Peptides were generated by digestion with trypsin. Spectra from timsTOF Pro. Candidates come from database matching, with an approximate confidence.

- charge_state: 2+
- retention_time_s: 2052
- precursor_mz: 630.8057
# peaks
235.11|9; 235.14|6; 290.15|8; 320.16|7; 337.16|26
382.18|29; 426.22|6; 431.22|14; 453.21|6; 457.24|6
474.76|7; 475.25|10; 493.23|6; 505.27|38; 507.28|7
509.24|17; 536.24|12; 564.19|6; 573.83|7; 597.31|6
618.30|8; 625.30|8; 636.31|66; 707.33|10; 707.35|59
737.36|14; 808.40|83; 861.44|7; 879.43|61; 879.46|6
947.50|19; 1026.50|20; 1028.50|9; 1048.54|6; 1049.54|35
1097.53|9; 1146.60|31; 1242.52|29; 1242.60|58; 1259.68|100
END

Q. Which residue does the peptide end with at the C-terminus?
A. It is arginine (R).

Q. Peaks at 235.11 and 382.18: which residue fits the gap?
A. The gap is 147.07, which matches phenylalanine (F), residue mass 147.07.

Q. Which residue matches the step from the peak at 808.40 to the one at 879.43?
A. The gap equals 71.03 and corresponds to alanine (A), which has a residue mass of 71.04.

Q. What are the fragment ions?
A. 505.27 [y5], 636.31 [y6 +M], 707.35 [y7 +A], 808.40 [y8 +T], 879.43 [y9 +A], 1026.50 [y10 +F], 235.11 [b2 +YA], 382.18 [b3 +F], 453.21 [b4 +A], 625.30 [b6 +TA], 618.30 [y6-H2O], 431.22 [y9-H2O²⁺], 320.16 [int(FAT)]

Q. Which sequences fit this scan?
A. YAFATAMSSVGR
How sure: 99%

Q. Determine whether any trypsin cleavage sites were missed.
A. None were missed.